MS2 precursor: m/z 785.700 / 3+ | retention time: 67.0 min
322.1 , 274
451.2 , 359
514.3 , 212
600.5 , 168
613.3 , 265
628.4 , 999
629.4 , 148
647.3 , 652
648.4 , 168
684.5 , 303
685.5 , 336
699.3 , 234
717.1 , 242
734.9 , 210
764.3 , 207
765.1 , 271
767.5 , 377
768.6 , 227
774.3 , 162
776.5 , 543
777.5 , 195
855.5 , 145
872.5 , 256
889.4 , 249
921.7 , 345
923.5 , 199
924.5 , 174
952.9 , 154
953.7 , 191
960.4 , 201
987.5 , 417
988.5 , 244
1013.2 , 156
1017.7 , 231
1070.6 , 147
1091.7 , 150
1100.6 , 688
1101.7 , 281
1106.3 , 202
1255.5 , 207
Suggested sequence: SPVMVVADGMIGQM[+15.9949]M[+15.9949]EPVEFR [high, 99%]
PTMs: oxidation on M14 and oxidation on M15
Share of listed intensity explained: 64%
Taxon: Clostridioides difficile
Precursor neutral mass: 2354.078 Da
Marked peaks: 322.1 (y2+), 451.2 (y3+), 514.3 (b5+), 613.3 (b6+), 628.4 (y10++), 647.3 (y5+), 648.4 (y5+ M+1), 684.5 (y11++ or b7+), 717.1 (b14++), 776.5 (y6+), 777.5 (y6+ M+1), 921.7 (y16++), 923.5 (y7+), 952.9 (b18++), 987.5 (b10+), 988.5 (b10+ M+1), 1017.7 (b19++), 1070.6 (y8+), 1100.6 (b11+), 1101.7 (b11+ M+1), 1255.5 (y10+)

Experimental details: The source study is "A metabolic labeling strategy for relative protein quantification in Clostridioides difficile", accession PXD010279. The sample material stems from Clostridioides difficile 630. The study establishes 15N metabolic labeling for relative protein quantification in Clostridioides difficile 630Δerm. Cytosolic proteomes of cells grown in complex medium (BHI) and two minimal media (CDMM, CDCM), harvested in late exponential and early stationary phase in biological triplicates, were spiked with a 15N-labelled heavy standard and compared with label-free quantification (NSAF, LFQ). Sample conditions: strain: 630Δerm; material: cells; extract: cytosolic protein fraction; medium: brain heart infusion (BHI) complex medium; time: late exponential phase; internal standard: 15N-labelled cells grown on 15N-CDCM. Proteolysis was carried out with trypsin. MS2 spectra: CID, acquired on LTQ Orbitrap Velos. Fragment masses are of low resolution, good to about 0.5 m/z.